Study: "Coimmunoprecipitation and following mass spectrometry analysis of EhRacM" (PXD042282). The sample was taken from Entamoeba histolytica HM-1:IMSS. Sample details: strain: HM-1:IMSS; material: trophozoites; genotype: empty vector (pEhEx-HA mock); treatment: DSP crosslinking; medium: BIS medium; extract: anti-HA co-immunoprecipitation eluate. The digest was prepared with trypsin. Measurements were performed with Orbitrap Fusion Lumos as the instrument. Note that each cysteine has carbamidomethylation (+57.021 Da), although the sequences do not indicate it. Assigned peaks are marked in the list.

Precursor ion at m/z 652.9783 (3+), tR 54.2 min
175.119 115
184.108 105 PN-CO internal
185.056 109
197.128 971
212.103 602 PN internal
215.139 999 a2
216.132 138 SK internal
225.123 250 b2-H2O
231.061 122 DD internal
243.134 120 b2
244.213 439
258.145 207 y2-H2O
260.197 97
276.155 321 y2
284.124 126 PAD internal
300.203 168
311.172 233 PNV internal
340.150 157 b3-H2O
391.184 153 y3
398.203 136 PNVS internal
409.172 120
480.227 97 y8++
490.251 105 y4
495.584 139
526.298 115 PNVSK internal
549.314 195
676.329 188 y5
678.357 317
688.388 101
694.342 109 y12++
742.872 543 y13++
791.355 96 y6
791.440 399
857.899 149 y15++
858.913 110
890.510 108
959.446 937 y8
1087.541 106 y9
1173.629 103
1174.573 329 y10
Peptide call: EIDDPNVSKPADWVDEK (confident)
Modifications: none
Molecular formula: C85H129N21O32
Calculated mass: 1955.9113 Da
Organism: Entamoeba histolytica